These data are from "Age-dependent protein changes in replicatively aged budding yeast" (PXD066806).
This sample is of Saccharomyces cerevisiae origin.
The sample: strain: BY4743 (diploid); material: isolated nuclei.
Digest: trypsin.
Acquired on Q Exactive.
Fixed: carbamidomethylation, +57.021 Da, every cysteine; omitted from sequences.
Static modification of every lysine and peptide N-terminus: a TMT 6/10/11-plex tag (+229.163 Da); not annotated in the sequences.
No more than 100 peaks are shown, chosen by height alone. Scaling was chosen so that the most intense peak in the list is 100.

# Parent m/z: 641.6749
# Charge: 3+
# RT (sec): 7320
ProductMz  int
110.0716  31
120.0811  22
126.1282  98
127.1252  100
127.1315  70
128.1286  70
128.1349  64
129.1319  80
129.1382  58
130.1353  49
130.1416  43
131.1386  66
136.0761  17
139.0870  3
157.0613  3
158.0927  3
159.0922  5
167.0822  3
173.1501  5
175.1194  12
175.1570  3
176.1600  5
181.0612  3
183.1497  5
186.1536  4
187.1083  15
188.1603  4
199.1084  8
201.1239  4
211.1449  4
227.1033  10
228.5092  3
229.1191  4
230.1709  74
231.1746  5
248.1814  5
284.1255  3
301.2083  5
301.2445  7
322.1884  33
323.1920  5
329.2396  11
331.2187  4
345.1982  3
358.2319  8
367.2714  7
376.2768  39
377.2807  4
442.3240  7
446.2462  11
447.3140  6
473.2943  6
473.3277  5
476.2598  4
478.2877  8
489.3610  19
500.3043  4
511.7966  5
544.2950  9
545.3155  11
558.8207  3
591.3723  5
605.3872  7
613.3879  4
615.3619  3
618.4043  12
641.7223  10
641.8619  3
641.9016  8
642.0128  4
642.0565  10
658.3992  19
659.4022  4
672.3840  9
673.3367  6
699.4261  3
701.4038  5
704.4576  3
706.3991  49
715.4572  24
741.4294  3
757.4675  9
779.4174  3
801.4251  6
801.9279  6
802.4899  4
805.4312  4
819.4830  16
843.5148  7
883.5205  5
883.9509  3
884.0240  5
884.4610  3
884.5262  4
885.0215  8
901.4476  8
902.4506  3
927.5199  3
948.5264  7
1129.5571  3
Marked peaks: F immonium at 120.08 | tag reporter at 126.13 | tag reporter at 127.13 | tag reporter at 127.13 | tag reporter at 128.13 | tag reporter at 128.13 | tag reporter at 129.13 | tag reporter at 129.14 | tag reporter at 130.14 | tag reporter at 130.14 | tag reporter at 131.14 | y1-NH3 at 158.09 | y1 at 175.12 | tag ion at 230.17 | tag ion 13C at 231.17 | b1 at 301.21 | y2 at 322.19 | y2 13C at 323.19 | y5-H2O++ at 446.25 | y6++ at 511.80 | b3 at 544.30 | b4 at 673.34 | b10++ at 801.43 | b10++ 13C at 801.93 | b6 at 901.45 | b6 13C at 902.45 | b8 at 1129.56
Suggested sequence: AQDELDIDKDFR
Chance of being right: 0.99
Other possibilities: none
Chemical formula: C78[13C]8H137N19[15N]2O28 | Calculated monoisotopic mass: 1922.0151 Da | Mass error: -6.4 ppm | Backbone bonds with an ion: 7 of 11 | Source protein: Mitochondrial inner membrane m-AAA protease component YTA12 (YTA12, P40341) | Protein positions: 269-280 | Species: Saccharomyces cerevisiae